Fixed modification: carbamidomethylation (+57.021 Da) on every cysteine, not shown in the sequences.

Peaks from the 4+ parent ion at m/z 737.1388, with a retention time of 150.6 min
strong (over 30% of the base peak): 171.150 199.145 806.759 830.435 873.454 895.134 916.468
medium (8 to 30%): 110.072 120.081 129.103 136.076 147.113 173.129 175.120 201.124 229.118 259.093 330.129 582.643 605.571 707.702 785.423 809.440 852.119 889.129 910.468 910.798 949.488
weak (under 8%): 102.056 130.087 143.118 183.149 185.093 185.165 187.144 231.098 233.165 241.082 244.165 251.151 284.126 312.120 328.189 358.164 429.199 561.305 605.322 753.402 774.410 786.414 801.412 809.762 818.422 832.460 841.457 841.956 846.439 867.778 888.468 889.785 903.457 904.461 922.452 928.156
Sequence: VVEEAPSIFLDAETRRAM[Oxidation]GEQAVALAR - probable
Calculated mass: 2944.5077 Da
Matched intensity: 66%
Backbone bonds with an ion: 10 of 26
Source protein: Propionyl-CoA carboxylase alpha chain, mitochondrial (PCCA, P05165)
Protein positions: 299-325
Species: Homo sapiens
Stretches of unproven order: S7-I8, F9-D11, A12-R16, A17-A26
Ions assigned: 171.150 is a2; 916.468 is y25 3+; 806.759 is y22 3+; 199.145 is b2; 873.454 is y16 2+; 830.435 is y23 3+; 201.124 is internal-SI; 120.081 is immonium F; 949.488 is y26 3+; 582.643 is y16 3+; 707.702 is y19 3+; 229.118 is internal-VE; 259.093 is internal-EE; 330.129 is internal-EEA; 173.129 is internal-SI-CO; 175.120 is y1; 605.322 is b16 3+; 774.410 is y21 3+; 185.093 is internal-PS; 102.056 is immonium E; 328.189 is b3; 841.956 is y16-CH4SO 2+ isotope; 231.098 is internal-ET; 241.082 is internal-EE-H2O; 429.199 is internal-VEEA; 841.457 is y16-CH4SO 2+; 922.452 is y17-NH3 2+; 312.120 is internal-EEA-H2O; 358.164 is internal-VEE

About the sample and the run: Source organism: Homo sapiens. Conditions of this sample: method: Q Exactive, LC-MS/MS. Peptides were generated by digestion with trypsin. Fragment ions were generated by HCD.